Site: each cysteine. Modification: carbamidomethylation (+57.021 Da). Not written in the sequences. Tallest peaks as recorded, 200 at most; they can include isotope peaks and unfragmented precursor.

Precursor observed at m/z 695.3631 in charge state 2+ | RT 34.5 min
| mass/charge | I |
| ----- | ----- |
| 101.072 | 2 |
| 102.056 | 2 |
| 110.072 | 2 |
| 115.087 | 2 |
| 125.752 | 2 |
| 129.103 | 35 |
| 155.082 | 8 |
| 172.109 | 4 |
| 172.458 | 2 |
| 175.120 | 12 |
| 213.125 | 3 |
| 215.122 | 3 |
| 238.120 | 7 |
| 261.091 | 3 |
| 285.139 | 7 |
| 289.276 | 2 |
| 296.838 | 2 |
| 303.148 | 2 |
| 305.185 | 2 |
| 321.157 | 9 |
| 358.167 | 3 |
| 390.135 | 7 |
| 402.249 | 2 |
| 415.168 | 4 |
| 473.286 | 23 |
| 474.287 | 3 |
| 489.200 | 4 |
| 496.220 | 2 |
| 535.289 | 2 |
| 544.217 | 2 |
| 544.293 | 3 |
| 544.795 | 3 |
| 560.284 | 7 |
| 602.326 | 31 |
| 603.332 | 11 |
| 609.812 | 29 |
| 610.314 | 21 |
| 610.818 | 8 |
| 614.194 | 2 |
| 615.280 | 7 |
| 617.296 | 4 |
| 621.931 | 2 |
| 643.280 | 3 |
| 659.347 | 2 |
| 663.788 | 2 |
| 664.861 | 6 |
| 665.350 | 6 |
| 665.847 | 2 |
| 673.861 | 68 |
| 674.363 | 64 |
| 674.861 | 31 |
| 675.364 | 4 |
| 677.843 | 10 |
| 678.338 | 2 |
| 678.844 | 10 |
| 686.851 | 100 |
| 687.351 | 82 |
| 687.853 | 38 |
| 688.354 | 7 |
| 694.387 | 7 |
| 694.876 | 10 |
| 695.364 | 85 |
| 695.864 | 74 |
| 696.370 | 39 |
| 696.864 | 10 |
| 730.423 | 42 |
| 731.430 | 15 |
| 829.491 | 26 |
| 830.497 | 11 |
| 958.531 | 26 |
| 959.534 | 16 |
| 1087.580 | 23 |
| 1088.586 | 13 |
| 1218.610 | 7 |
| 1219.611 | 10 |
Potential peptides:
  [+43.0058]-KMEEVKEANIR (near certain)
Precursor mass error: +2.5 ppm
Intensity explained: 70%
Cleavages seen: 9 of 10
Protein: Poly [ADP-ribose] polymerase 1 (PARP1, P09874)
Position in protein: 442-452
Measured neutral mass: 1388.712 Da
Interpreted peaks:
* 686.851 = precursor-NH3++
* 695.364 = precursor++
* 687.351 = precursor-NH3++ M+1
* 695.864 = precursor++ M+1
* 730.423 = y6
* 696.370 = precursor++ M+2
* 687.853 = precursor-NH3++ M+2
* 602.326 = y5
* 609.812 = y10++
* 829.491 = y7
* 958.531 = y8
* 1087.580 = y9
* 473.286 = y4
* 610.314 = y10++ M+1
* 959.534 = y8 M+1
* 731.430 = y6 M+1
* 1088.586 = y9 M+1
* 175.120 = y1
* 830.497 = y7 M+1
* 603.332 = y5 M+1
* 1219.611 = y10 M+1
* 610.818 = y10++ M+2
* 688.354 = precursor-NH3++ M+3
* 1218.610 = y10
* 390.135 = internal MEE
* 285.139 = b2-H2O
* 415.168 = b3-NH3
* 489.200 = internal MEEV
* 172.109 = b1
* 643.280 = b5-NH3
* 544.293 = y9++
* 261.091 = internal ME
* 544.795 = y9++ M+1
* 474.287 = y4 M+1
* 535.289 = y9-H2O++
* 402.249 = y3
* 544.217 = b4-NH3
* 303.148 = b2
* 102.056 = imm(E)

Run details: The sample material stems from Homo sapiens. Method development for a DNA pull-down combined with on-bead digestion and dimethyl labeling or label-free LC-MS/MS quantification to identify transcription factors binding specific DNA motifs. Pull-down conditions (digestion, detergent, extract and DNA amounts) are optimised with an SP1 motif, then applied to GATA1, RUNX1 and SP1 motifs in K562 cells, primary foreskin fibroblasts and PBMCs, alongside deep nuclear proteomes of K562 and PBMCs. Sample conditions: treatment: SP1 motif DNA; method: label-free; reduction/alkylation: TCEP and MMTS. The digest was prepared with trypsin. Tandem mass spectra were obtained by HCD.